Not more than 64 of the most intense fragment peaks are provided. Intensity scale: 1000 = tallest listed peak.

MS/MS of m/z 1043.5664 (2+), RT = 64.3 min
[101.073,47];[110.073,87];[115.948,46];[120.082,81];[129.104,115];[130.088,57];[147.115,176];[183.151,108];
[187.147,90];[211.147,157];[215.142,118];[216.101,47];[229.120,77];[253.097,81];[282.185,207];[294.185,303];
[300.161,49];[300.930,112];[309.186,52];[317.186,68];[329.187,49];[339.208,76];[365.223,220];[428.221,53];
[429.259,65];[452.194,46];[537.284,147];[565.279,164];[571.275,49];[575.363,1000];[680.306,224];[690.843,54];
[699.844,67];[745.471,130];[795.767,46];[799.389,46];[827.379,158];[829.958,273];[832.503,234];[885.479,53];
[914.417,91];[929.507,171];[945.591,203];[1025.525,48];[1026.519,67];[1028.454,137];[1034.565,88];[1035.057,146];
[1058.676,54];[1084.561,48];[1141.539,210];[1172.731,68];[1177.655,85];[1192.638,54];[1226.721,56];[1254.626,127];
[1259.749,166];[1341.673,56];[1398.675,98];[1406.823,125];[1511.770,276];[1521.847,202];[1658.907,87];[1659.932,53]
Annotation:
m/z 575.363: y5
m/z 294.185: y2
m/z 1511.770: b14
m/z 829.958: y15 2+
m/z 832.503: y8
m/z 680.306: b6
m/z 365.223: y3
m/z 1141.539: b10
m/z 282.185: internal PLA
m/z 945.591: y9
m/z 1521.847: y14
m/z 147.115: y1
m/z 929.507: y17 2+
m/z 1259.749: y12
m/z 565.279: b5
m/z 827.379: b7
m/z 211.147: internal LP
m/z 537.284: a5
m/z 1035.057: precursor-NH3 2+
m/z 1028.454: b9
m/z 745.471: y7
m/z 1254.626: b11
m/z 1406.823: y13
m/z 129.104: y1-H2O
m/z 183.151: internal LP-CO
m/z 1398.675: b13
m/z 914.417: b8
m/z 1034.565: precursor-H2O 2+
m/z 1658.907: y15
m/z 110.073: H immonium
m/z 120.082: F immonium
m/z 253.097: internal HD
m/z 229.120: b2
m/z 699.844: b13 2+
m/z 130.088: y1-NH3
m/z 1341.673: b12
m/z 690.843: b13-H2O 2+
m/z 1058.676: y10
m/z 885.479: y16-NH3 2+
m/z 428.221: b4
m/z 300.161: b3
m/z 571.275: b10 2+
m/z 101.073: Q immonium
m/z 799.389: a7
m/z 452.194: internal DAQH
ID: IDAQHDFSNILSGLPLAFK (99%)
PTMs: none; Molecular formula: C96H148N24O28; Monoisotopic mass: 2085.0895 Da; Precursor mass error: +13.8 ppm; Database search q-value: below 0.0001; Species: Leuconostoc gasicomitatum; Precursor neutral mass: 2085.118 Da; Residues whose order the peaks leave open: I1-D2, P15-L16

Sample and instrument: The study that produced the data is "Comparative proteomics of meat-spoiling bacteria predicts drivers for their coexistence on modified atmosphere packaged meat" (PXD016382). Sample details: material: bacterial cells; medium: meat simulation medium; time: exponential growth phase. The proteins underwent trypsin digestion. Acquired on Q Exactive HF-X with HCD.